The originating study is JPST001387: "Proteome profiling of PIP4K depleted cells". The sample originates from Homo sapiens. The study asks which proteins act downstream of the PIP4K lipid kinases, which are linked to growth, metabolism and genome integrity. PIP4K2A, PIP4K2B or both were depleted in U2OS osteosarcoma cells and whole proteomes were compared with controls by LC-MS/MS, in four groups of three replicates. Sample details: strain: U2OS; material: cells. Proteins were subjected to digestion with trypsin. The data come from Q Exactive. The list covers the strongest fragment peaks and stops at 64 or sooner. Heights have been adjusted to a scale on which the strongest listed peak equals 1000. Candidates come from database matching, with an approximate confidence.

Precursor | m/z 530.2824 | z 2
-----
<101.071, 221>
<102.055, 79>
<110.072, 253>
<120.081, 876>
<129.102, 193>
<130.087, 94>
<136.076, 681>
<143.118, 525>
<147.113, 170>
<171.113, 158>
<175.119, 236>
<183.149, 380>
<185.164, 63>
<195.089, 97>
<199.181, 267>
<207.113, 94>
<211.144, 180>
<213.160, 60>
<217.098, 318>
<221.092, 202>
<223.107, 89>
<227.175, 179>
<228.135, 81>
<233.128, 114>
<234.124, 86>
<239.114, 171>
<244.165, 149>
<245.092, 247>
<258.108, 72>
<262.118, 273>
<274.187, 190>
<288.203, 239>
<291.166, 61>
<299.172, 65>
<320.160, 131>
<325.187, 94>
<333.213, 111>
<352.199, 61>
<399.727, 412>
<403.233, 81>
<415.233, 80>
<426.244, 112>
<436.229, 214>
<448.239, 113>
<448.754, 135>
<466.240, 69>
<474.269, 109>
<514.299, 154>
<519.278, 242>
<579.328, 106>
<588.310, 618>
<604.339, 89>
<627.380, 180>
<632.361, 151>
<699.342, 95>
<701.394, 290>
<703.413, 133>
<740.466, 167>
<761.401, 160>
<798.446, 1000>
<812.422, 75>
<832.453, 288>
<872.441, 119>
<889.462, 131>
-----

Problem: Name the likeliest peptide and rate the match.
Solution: FNPLNAEVR
Confidence: 99%

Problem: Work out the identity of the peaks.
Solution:
- 102.06: Imm-E
- 120.08: Imm-F
- 175.12: y1
- 234.12: a2
- 245.09: b2-NH3
- 262.12: b2
- 274.19: y2
- 299.17: int LNA
- 325.19: int NPL
- 399.73: y7^2+
- 403.23: y3
- 448.24: y8-NH3^2+
- 474.27: y4
- 588.31: y5
- 701.39: y6
- 798.45: y7

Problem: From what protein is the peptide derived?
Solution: Leucine-rich repeat-containing protein 20 (LRRC20, Q8TCA0), residues 153 to 161.

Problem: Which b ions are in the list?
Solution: b2.